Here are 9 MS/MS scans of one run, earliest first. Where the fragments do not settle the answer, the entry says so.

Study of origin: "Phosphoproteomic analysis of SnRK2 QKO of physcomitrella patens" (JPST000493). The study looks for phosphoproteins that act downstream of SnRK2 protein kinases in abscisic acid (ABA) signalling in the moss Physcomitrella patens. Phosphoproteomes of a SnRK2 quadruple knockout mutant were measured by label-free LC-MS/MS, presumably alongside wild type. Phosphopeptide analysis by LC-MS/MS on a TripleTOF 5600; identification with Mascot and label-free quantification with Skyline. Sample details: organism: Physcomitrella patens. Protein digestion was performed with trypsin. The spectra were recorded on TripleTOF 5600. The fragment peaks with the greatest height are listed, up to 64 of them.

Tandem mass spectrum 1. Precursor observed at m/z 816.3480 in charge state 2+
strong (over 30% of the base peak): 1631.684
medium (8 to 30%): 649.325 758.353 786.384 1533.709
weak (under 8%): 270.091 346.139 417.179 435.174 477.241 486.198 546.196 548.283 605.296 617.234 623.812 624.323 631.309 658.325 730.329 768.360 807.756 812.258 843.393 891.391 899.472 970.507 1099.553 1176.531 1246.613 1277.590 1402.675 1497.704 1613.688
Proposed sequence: MSS[Phospho]FEALHTATNSR (0.95)
Error: +0.2 ppm
Explained peaks: 435.174 = b(4)-H3PO4; 477.241 = y(4); 548.283 = y(5); 623.812 = y(11)^2; 631.309 = y(6)-H2O; 649.325 = y(6); 658.325 = y(12)-H3PO4^2; 786.384 = y(7); 899.472 = y(8); 970.507 = y(9); 1099.553 = y(10); 1246.613 = y(11); 1402.675 = y(13)-H3PO4; 1631.684 = p

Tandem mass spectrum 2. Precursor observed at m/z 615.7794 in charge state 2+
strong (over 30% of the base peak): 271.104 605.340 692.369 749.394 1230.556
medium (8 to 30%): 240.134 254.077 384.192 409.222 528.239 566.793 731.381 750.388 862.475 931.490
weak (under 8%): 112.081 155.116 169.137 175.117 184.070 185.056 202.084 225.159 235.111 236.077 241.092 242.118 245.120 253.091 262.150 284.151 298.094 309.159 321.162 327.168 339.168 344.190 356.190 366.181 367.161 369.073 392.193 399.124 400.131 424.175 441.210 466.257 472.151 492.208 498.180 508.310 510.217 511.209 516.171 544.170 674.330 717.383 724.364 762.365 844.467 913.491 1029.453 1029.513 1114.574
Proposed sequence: SNS[Phospho]LGSPVFSR (0.99)
Error: +0.1 ppm
Explained peaks: 175.117 = y(1); 184.070 = b(2)-H2O; 185.056 = b(2)-NH3; 202.084 = b(2); 245.120 = y(2)-NH3; 262.150 = y(2); 271.104 = b(3)-H3PO4; 384.192 = b(4)-H3PO4; 392.193 = y(3)-NH3; 409.222 = y(3); 441.210 = b(5)-H3PO4; 466.257 = y(9)-H3PO4^2; 528.239 = b(6)-H3PO4; 566.793 = p-H3PO4^2; 605.340 = y(5); 692.369 = y(6); 724.364 = b(8)-H3PO4; 731.381 = y(7)-H2O; 749.394 = y(7); 844.467 = y(8)-H2O; 862.475 = y(8); 931.490 = y(9)-H3PO4; 1230.556 = p

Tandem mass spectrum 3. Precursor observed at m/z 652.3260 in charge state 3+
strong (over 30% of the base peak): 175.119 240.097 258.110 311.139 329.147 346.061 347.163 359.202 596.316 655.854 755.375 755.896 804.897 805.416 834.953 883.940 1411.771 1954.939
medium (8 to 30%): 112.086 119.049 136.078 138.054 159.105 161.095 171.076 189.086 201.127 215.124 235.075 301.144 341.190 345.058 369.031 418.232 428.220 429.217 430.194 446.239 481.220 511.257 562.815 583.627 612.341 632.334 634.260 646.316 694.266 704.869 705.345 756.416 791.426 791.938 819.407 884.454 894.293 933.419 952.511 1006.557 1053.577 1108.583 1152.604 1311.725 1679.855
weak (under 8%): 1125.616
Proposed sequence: TSSAVTSVTASLRPAS[Phospho]PSR (0.90)
Error: +2.1 ppm
Explained peaks: 112.086 = Imm-R-NH3; 161.095 = a(2); 171.076 = b(2)-H2O; 175.119 = y(1); 189.086 = b(2); 258.110 = b(3)-H2O; 329.147 = b(4)-H2O; 341.190 = y(3)-H2O; 347.163 = b(4); 359.202 = y(3); 428.220 = b(5)-H2O; 562.815 = y(11)-H3PO4^2; 596.316 = y(6)-H3PO4; 612.341 = y(12)-H3PO4^2; 646.316 = p-H2O^3; 655.854 = y(13)-H3PO4^2; 755.375 = y(14)^2; 791.426 = y(16)-H3PO4^2; 804.897 = y(15)^2; 834.953 = y(17)-H3PO4^2; 883.940 = y(17)^2; 1411.771 = b(15)-H2O; 1679.855 = y(16)

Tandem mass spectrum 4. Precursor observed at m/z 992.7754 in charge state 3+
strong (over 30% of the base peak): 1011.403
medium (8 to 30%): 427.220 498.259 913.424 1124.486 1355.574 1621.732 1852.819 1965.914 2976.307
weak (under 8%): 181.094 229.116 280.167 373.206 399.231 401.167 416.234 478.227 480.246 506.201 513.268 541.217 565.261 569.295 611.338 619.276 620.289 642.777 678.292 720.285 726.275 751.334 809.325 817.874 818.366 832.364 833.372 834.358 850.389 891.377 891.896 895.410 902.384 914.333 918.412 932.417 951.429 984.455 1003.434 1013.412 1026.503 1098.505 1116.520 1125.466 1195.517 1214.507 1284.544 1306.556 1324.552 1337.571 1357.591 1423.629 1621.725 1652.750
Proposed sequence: VYNTSADVTM[Oxidation]DAAPTVEAIPSTDAS[Phospho]PEK (0.98)
Error: +1.6 ppm
Explained peaks: 229.116 = int. VE; 373.206 = y(3); 401.167 = int. PSTD; 427.220 = int. PTVE; 478.227 = b(4); 506.201 = y(9)^2; 513.268 = y(5)-H3PO4; 565.261 = b(5); 611.338 = int. PTVEAI; 619.276 = b(6)-NH3; 726.275 = y(6); 751.334 = b(7); 833.372 = b(8)-NH3; 850.389 = b(8); 913.424 = y(9)-H3PO4; 914.333 = y(8); 951.429 = b(9); 1011.403 = y(9); 1026.503 = y(10)-H3PO4; 1124.486 = y(10); 1195.517 = y(11); 1284.544 = b(12); 1306.556 = y(12)-H2O; 1324.552 = y(12); 1337.571 = b(13)-H2O; 1355.574 = b(13); 1357.591 = y(26)^2; 1423.629 = y(13); 1621.732 = y(15); 1652.750 = b(16); 1852.819 = b(18); 1965.914 = b(19); 2976.307 = p

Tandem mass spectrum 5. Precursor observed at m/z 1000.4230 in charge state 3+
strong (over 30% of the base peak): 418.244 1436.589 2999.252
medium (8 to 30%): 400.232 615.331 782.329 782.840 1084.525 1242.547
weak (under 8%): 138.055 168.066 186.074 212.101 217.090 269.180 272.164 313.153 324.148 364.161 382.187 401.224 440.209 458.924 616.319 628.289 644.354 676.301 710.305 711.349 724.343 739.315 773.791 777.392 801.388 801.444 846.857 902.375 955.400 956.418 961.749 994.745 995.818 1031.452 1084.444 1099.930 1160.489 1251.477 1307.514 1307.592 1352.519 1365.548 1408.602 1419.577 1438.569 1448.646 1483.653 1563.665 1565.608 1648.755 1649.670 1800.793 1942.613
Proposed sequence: NTHPPEPEEEFEPNTS[Phospho]PGEWGGQTPR (0.80) / NTHPPEPEEEFEPNT[Phospho]SPGEWGGQTPR (0.10)
Explained peaks for the first candidate: 313.153 = int. PNT; 615.331 = y(6); 676.301 = b(6); 782.329 = y(14)^2; 801.388 = y(7); 846.857 = y(15)^2; 994.745 = p-NH3^3; 1031.452 = b(9); 1084.525 = y(10); 1099.930 = b(19)^2; 1160.489 = b(10); 1408.602 = a(12); 1419.577 = b(12)-NH3; 1436.589 = b(12); 1563.665 = y(14); 2999.252 = p

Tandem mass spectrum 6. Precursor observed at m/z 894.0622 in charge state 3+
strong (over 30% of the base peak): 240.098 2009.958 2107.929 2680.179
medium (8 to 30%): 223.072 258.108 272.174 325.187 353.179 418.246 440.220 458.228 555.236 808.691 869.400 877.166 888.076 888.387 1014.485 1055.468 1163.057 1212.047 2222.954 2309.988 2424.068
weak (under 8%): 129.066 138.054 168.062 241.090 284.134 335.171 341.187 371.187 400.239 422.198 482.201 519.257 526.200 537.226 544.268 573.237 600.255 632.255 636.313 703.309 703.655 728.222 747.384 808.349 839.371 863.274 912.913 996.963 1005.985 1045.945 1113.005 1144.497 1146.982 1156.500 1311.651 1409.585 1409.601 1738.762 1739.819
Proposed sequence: EQLSDPGESQTVFFNNYRES[Phospho]PR (0.85)
Error: +1.7 ppm
Explained peaks: 240.098 = b(2)-H2O; 258.108 = b(2); 272.174 = y(2); 341.187 = y(3)-H3PO4; 353.179 = b(3)-H2O; 371.187 = b(3); 440.220 = b(4)-H2O; 458.228 = b(4); 555.236 = b(5)-H2O; 869.400 = y(13)^2; 888.387 = p-NH3^3; 912.913 = y(14)^2; 1045.945 = y(17)-NH3^2; 1113.005 = b(19)-NH3^2; 1146.982 = y(19)-NH3^2; 1163.057 = y(20)-H3PO4^2; 1212.047 = y(20)^2; 1409.601 = y(10); 2009.958 = y(17)-H3PO4; 2107.929 = y(17); 2222.954 = y(18); 2309.988 = y(19); 2680.179 = p

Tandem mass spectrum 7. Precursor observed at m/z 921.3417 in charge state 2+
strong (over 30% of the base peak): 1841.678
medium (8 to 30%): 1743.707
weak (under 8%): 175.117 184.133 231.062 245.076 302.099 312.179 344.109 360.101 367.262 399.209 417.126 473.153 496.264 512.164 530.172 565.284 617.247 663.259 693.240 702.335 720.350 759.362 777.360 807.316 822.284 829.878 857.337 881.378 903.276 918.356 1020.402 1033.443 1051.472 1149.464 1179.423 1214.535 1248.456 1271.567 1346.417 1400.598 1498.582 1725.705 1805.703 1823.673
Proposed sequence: [Acetyl]-ADDEGYEYGHS[Phospho]PSHR (0.99)
Error: -0.1 ppm
Explained peaks: 175.117 = y(1); 302.099 = int. DEG; 312.179 = y(2); 344.109 = b(3); 360.101 = int. DDE; 399.209 = y(3); 417.126 = int. DDEG; 473.153 = b(4); 496.264 = y(4); 512.164 = b(5)-H2O; 530.172 = b(5); 565.284 = y(5)-H3PO4; 663.259 = y(5); 693.240 = b(6); 702.335 = y(6)-H3PO4; 759.362 = y(7)-H3PO4; 807.316 = y(13)^2; 822.284 = b(7); 857.337 = y(7); 1020.402 = y(8); 1051.472 = y(9)-H3PO4; 1149.464 = y(9); 1179.423 = b(10); 1214.535 = y(10)-H3PO4; 1248.456 = b(11)-H3PO4; 1271.567 = y(11)-H3PO4; 1346.417 = b(11); 1400.598 = y(12)-H3PO4; 1498.582 = y(12); 1841.678 = p

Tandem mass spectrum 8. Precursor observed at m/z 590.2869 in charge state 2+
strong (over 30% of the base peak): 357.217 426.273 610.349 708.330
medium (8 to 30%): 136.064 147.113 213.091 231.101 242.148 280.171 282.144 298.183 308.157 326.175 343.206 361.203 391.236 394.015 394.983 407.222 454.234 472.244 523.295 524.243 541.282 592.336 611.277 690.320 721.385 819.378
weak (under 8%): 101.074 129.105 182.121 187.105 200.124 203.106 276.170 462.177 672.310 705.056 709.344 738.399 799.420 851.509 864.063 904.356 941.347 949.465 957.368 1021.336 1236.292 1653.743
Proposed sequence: ETIQPSPS[Phospho]LK (0.99)
Error: +0.7 ppm
Explained peaks: 147.113 = y(1); 203.106 = a(2); 213.091 = b(2)-H2O; 231.101 = b(2); 242.148 = int. IQ; 282.144 = int. PSP; 326.175 = b(3)-H2O; 426.273 = y(4)-H3PO4; 454.234 = b(4)-H2O; 472.244 = b(4); 524.243 = y(4); 610.349 = y(6)-H3PO4; 611.277 = y(5); 690.320 = y(6)-H2O; 708.330 = y(6); 819.378 = y(7)-NH3; 851.509 = y(8)-H3PO4; 949.465 = y(8)

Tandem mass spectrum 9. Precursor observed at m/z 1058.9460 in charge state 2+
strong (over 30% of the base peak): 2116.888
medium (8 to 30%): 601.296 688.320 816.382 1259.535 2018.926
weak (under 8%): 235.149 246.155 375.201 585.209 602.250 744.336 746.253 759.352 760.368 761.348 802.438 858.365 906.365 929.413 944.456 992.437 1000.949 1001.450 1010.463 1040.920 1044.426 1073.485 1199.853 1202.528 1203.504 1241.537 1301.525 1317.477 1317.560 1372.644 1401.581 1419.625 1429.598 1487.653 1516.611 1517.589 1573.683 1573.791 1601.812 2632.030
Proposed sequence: VYS[Phospho]NSNLGEEQGASPEEAR (0.60) / VYSNS[Phospho]NLGEEQGASPEEAR (0.30) / VY[Phospho]SNSNLGEEQGASPEEAR (0.05)
Explained peaks for the first candidate: 235.149 = a(2); 246.155 = y(2); 375.201 = y(3); 601.296 = y(5); 688.320 = y(6); 759.352 = y(7); 760.368 = b(7)-H3PO4; 816.382 = y(8); 944.456 = y(9); 1073.485 = y(10); 1202.528 = y(11); 1203.504 = b(11)-H3PO4; 1241.537 = y(12)-H2O; 1259.535 = y(12); 1301.525 = b(11); 1372.644 = y(13); 1516.611 = b(14); 1573.683 = y(15); 2116.888 = p